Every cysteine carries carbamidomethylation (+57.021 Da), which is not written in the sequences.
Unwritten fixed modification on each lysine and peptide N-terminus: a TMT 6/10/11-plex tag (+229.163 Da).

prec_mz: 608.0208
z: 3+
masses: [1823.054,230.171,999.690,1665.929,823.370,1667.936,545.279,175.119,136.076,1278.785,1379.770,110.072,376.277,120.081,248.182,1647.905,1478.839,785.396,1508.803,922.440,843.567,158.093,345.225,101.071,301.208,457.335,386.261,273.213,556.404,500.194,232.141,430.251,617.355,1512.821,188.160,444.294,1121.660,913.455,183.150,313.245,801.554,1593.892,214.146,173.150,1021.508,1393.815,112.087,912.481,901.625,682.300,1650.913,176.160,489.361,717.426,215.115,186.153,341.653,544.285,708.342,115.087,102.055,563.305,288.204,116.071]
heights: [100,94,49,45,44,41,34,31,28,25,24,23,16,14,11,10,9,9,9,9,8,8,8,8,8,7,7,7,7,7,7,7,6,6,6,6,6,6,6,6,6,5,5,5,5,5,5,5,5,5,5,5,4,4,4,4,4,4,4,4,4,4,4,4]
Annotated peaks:
102.06	immonium E
112.09	immonium R-NH3
136.08	immonium Y
158.09	y1-NH3
175.12	y1
215.12	y2-NH3
230.17	cleaved tag
232.14	y2
273.21	a1
301.21	b1
345.23	y3
430.25	b2
444.29	y4
545.28	b3
556.40	int. VVK
708.34	b4
801.55	y5
823.37	b5
922.44	b6
999.69	y7
1021.51	b7
Peptide call: AEDYDVVKVIGR (0.99)
Chemical formula: C76[13C]8H138N18[15N]2O24; Calculated monoisotopic mass: 1821.0402 Da; Mass error: +0.2 ppm; Matched intensity: 43%; Source protein: Rho-associated protein kinase 2 (ROCK2, O75116)

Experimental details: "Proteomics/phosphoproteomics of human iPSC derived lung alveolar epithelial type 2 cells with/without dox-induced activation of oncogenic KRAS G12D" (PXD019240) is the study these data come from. The sample material stems from Homo sapiens. The sample: strain: iPSC line with NKX2-1 GFP and SFTPC tdTomato reporters; material: iPSC-derived alveolar epithelial type 2 cells; genotype: doxycycline-inducible KRAS G12D in AAVS1; extract: whole proteome; tmt mix: doxycycline vs vehicle. The protease used was trypsin. What were the spectra measured on? Q Exactive HF-X. Where isotope peaks gave a fragment's charge, it was converted to its singly charged m/z.